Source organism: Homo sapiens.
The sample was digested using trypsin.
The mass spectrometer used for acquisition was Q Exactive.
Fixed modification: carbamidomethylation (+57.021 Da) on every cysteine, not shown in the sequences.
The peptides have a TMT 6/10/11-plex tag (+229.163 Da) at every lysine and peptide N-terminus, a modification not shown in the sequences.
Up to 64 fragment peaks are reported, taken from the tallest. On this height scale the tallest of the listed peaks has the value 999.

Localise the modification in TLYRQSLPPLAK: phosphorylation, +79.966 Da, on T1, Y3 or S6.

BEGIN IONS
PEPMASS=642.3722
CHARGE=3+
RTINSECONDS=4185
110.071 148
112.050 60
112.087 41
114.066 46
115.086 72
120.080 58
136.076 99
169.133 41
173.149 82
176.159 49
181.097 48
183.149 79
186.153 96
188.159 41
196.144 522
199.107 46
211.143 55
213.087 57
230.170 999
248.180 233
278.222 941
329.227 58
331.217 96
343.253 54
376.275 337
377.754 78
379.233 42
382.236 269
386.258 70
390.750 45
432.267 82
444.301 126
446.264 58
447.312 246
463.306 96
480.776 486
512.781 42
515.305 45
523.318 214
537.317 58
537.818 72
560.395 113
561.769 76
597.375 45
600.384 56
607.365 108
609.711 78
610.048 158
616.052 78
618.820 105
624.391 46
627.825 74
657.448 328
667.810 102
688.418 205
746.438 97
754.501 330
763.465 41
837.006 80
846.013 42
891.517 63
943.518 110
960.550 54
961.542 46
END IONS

Putting the modification on S6 matches b4++ at 382.236, b3+ at 607.365 and b5+ at 891.517; putting it on Y3 does not. Checked against b4++ at 382.236, b2+ at 444.301 and b3+ at 607.365: S6 fits, no fit for T1. Site = S6; peptide = TLYRQS(+79.97)LPPLAK.

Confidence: 99%
Peak labels: whole tag = 230.17; b6-H3PO4++ = 480.78; y1+ = 376.28; y5+ = 754.50; y4+ = 657.45; b4++ = 382.24; y2+ = 447.31; precursor-H3PO4+++ M+1 = 610.05; b2+ = 444.30; y3+ = 560.40; b3+ = 607.37; imm Y = 136.08; b4-NH3+ = 746.44; b1+ = 331.22; precursor-H3PO4+++ = 609.71; y5++ = 377.75; b7-H3PO4++ M+1 = 537.82; b5+ = 891.52; b5++ = 446.26; b7-H3PO4++ = 537.32; y4++ = 329.23; b6-H3PO4+ = 960.55; int. PPLA = 379.23; b4+ = 763.47; imm R-NH3 = 112.09